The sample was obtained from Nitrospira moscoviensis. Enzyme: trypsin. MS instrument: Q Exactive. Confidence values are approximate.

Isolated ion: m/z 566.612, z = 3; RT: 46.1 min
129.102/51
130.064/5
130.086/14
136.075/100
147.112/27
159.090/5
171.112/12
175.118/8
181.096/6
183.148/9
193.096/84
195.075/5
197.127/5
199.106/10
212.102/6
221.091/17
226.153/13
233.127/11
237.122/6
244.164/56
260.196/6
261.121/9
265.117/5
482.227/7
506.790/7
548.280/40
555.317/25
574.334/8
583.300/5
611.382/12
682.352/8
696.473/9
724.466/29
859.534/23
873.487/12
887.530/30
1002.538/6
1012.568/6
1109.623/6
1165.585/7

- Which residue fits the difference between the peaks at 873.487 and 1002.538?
  That is a gap of 129.051, so it matches glutamate (E) (residue mass 129.043).

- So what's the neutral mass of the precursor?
  1696.814 Da, calculated as (m/z − 1.00728) × 3.

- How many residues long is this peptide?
  The peptide has 14 residues.

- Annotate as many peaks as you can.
  147.112 [y1+], 260.196 [y2+], 574.334 [y4+], 873.487 [y7+], 1002.538 [y8+], 1165.585 [y9+], 583.300 [y9++], 682.352 [y11++], 221.091 [b2+], 129.102 [y1-H2O+], 130.086 [y1-NH3+], 193.096 [a2+], 171.112 [internal PT-CO], 181.096 [internal PT-H2O], 199.106 [internal PT], 212.102 [internal NP], 237.122 [internal TY-CO], 265.117 [internal TY], 136.075 [imm. Y], 159.090 [imm. W]

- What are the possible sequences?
  GYNPTYEGNKWQIK
Reliability: secure
Other possibilities: none

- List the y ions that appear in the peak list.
  y1, y2, y4, y7, y8, y9 and y11.

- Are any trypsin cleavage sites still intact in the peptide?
  It contains 1, located after K10.

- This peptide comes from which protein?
  Acetolactate synthase (ilvI, A0A0K2G8J7), residues 181 to 194.